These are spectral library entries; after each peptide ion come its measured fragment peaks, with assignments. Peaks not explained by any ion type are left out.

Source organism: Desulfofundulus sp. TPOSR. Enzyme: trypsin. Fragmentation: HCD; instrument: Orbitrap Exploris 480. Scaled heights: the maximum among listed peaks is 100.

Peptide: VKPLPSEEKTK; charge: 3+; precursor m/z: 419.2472
  (101.109,1) [imm. K]
  (102.056,2) [imm. E]
  (129.103,100) [y(1)-H2O]
  (130.087,2) [y(1)-NH3]
  (147.114,3) [y(1)]
  (211.145,18) [b(2)-NH3]
  (228.172,4) [b(2)]
  (248.162,1) [y(2)]
  (339.243,2) [int. KPL]
  (343.530,1) [y(9)+++]
  (376.258,2) [y(3)]
  (400.714,3) [y(7)-H2O++]
  (401.205,2) [y(7)-NH3++]
  (409.719,23) [y(7)++]
  (438.308,1) [b(4)]
  (443.182,3) [int. PSEE]
  (466.261,3) [y(8)++]
  (487.288,1) [y(4)-H2O]
  (505.302,3) [y(4)]
  (506.279,1) [y(9)-NH3++]
  (514.787,8) [y(9)++]
  (571.274,4) [int. PSEEK]
  (578.838,2) [y(10)++]
  (616.331,1) [y(5)-H2O]
  (634.345,4) [y(5)]
  (672.323,3) [int. PSEEKT]
  (703.364,1) [y(6)-H2O]
  (721.376,9) [y(6)]
  (800.421,6) [y(7)-H2O]
  (818.428,55) [y(7)]
  (931.513,2) [y(8)]
Reliability: 99%

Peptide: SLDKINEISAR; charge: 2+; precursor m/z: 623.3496
  (102.056,10) [imm. E]
  (173.130,53) [a(2)]
  (175.120,31) [y(1)]
  (201.125,24) [b(2)]
  (229.118,6) [int. LD]
  (244.130,40) [int. DK]
  (246.158,8) [y(2)]
  (316.156,12) [b(3)]
  (333.189,12) [y(3)]
  (444.246,8) [b(4)]
  (446.276,18) [y(4)]
  (465.774,29) [y(8)++]
  (523.286,33) [y(9)++]
  (539.321,14) [b(5)-H2O]
  (557.324,19) [b(5)]
  (575.318,18) [y(5)]
  (579.831,7) [y(10)++]
  (614.833,19) [parent-NH3++]
  (671.356,15) [y(6)-H2O]
  (689.363,100) [y(6)]
  (802.448,77) [y(7)]
  (930.539,16) [y(8)]
  (1045.577,41) [y(9)]
Reliability: 99%

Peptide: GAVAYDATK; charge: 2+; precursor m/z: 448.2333
  (101.072,24) [a(2)]
  (129.067,19) [b(2)]
  (129.103,16) [y(1)-H2O]
  (130.087,4) [y(1)-NH3]
  (136.076,7) [imm. Y]
  (143.119,17) [int. AV-CO]
  (145.098,3) [int. AT-CO]
  (147.113,8) [y(1)]
  (159.079,1) [int. DA-CO]
  (171.114,12) [int. AV]
  (173.094,3) [int. AT]
  (187.072,1) [int. DA]
  (200.140,2) [a(3)]
  (207.114,4) [int. AY-CO]
  (209.105,2) [y(4)-NH3++]
  (228.135,21) [b(3)]
  (230.151,2) [y(2)-H2O]
  (235.108,1) [int. AY]
  (248.163,14) [y(2)]
  (251.104,2) [int. YD-CO]
  (271.178,2) [a(4)]
  (279.100,4) [int. YD]
  (288.120,2) [int. DAT]
  (299.173,4) [b(4)]
  (301.191,1) [y(3)-H2O]
  (319.200,14) [y(3)]
  (350.137,11) [int. AYD]
  (384.205,3) [y(7)++]
  (405.217,2) [int. AVAY]
  (421.176,4) [int. AYDA]
  (434.228,16) [y(4)]
  (451.186,3) [int. YDAT]
  (579.281,3) [y(5)-H2O]
  (597.291,54) [y(5)]
  (650.317,4) [y(6)-H2O]
  (668.329,100) [y(6)]
  (749.391,2) [y(7)-H2O]
  (767.398,26) [y(7)]
Reliability: 99%

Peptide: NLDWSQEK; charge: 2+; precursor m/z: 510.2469
  (101.072,3) [imm. Q]
  (102.056,2) [imm. E]
  (129.103,8) [y(1)-H2O]
  (130.087,4) [y(1)-NH3]
  (147.114,7) [y(1)]
  (159.092,8) [imm. W]
  (200.140,100) [a(2)]
  (201.124,4) [int. LD-CO]
  (211.109,7) [b(2)-NH3]
  (216.099,4) [int. SQ]
  (228.136,22) [b(2)]
  (229.120,3) [int. LD]
  (258.112,3) [int. QE]
  (258.147,4) [y(2)-H2O]
  (274.121,4) [int. WS]
  (276.156,7) [y(2)]
  (302.116,7) [int. DW]
  (326.138,2) [b(3)-NH3]
  (330.656,1) [y(5)-NH3++]
  (343.163,7) [b(3)]
  (345.144,3) [int. SQE]
  (371.139,1) [int. DWS-H2O]
  (386.203,5) [y(3)-H2O]
  (387.190,8) [y(3)-NH3]
  (389.150,2) [int. DWS]
  (402.176,1) [int. WSQ]
  (404.214,5) [y(3)]
  (473.240,1) [y(4)-H2O]
  (474.223,1) [y(4)-NH3]
  (491.249,33) [y(4)]
  (501.241,2) [parent-H2O++]
  (501.736,3) [parent-NH3++]
  (512.219,1) [b(4)-NH3]
  (659.322,3) [y(5)-H2O]
  (660.306,3) [y(5)-NH3]
  (677.329,43) [y(5)]
  (774.349,6) [y(6)-H2O]
  (775.333,7) [y(6)-NH3]
  (792.356,99) [y(6)]
  (905.443,7) [y(7)]
Reliability: 99%